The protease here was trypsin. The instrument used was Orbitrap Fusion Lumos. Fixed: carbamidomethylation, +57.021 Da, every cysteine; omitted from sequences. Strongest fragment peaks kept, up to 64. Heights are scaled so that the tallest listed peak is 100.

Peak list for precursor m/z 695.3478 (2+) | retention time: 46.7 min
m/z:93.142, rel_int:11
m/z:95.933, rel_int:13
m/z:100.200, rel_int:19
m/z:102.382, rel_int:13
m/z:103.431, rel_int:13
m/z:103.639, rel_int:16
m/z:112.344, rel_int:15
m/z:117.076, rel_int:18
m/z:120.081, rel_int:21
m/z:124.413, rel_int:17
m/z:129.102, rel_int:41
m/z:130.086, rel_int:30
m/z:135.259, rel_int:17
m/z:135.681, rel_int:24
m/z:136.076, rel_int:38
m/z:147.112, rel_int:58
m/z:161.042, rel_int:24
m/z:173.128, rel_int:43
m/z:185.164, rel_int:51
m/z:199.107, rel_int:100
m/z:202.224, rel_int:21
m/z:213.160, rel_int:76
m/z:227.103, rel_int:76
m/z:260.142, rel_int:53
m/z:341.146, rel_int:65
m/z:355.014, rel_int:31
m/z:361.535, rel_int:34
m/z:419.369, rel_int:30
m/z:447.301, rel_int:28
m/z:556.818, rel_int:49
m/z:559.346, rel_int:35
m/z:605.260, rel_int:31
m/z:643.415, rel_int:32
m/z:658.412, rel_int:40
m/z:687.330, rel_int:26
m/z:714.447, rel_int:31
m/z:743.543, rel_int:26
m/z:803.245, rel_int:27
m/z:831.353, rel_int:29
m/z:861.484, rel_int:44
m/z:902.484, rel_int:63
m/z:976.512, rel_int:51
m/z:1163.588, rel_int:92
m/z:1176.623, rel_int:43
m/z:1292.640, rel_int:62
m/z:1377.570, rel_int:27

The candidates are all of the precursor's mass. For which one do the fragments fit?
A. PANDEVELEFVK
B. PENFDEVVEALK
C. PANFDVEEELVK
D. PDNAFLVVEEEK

The answer is B, PENFDEVVEALK.

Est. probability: 99%
Explained peaks:
147.112 y1
559.346 y5
658.412 y6
902.484 y8
1163.588 y10
1292.640 y11
227.103 b2
341.146 b3
831.353 b7
129.102 y1-H2O
130.086 y1-NH3
199.107 a2
120.081 imm. F